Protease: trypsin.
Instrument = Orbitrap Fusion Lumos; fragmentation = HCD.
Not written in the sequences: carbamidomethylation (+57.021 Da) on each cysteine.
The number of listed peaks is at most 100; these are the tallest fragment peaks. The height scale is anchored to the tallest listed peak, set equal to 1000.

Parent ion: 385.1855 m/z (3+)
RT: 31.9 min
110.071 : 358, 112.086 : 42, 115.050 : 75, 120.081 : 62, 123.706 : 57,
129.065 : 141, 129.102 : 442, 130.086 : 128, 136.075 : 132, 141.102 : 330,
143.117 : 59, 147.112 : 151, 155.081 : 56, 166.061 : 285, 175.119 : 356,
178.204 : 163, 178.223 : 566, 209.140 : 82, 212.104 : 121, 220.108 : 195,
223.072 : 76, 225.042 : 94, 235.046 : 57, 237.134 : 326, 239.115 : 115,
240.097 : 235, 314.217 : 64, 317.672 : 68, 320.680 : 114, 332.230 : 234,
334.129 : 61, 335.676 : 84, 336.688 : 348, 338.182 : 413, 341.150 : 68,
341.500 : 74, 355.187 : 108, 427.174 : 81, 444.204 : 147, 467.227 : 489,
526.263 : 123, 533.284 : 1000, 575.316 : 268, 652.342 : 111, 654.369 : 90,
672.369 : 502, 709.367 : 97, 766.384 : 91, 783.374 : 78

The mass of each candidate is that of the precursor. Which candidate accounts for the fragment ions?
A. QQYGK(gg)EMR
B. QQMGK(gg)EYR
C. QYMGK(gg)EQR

B: QQMGK(gg)EYR. Compare the matched b and y ions: 1 for A, 6 for B and 1 for C.

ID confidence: near certain
What each peak is: Imm-R-NH3 (112.086), Imm-Y (136.075), y1 (175.119), b2-H2O (239.115), b2-NH3 (240.097), y2 (338.182), y4²⁺ (355.187), b4-H2O (427.174), y3 (467.227), y4 (709.367), y5 (766.384)